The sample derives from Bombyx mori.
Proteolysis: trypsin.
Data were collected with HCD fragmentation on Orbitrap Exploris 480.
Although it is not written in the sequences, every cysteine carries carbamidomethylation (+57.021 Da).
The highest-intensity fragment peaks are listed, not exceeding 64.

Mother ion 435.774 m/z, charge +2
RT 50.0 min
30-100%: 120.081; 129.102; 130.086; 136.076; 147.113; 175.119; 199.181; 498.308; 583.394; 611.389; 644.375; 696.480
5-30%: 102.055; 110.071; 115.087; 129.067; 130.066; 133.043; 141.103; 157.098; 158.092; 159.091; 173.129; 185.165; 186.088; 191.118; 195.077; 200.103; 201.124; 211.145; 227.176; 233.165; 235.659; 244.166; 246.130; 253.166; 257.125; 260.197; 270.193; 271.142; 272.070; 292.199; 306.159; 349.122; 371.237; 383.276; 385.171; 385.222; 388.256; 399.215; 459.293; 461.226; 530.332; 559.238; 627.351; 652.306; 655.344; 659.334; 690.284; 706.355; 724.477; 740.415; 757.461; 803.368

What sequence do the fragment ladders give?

The 2+ precursor ion, m/z 435.774, has neutral mass 869.533 Da.

In the y series, reading runs from the C-terminus and begins at water plus a proton (19.018):
y1 147.113: +128.095 = K
y2 260.197: +113.084 = L/I
y3 388.256: +128.059 = Q
y4 459.293: +71.037 = A
y5 530.332: +71.039 = A
y6 644.375: +114.043 = N
y7 757.461: +113.086 = L/I
MH+ - last y ion: 113.08 = L/I

The match is the peptide ILNAAQLK. Its calculated mass is 869.533 Da. Note that the steps do not separate L from I.

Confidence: high, 99%
Marked peaks:
- 129.102: y1-H2O+
- 130.086: y1-NH3+
- 147.113: y1+
- 199.181: a2+
- 227.176: b2+
- 257.125: int(NAA)
- 260.197: y2+
- 271.142: int(AAQ)
- 388.256: y3+
- 459.293: y4+
- 530.332: y5+
- 627.351: y6-NH3+
- 644.375: y6+
- 757.461: y7+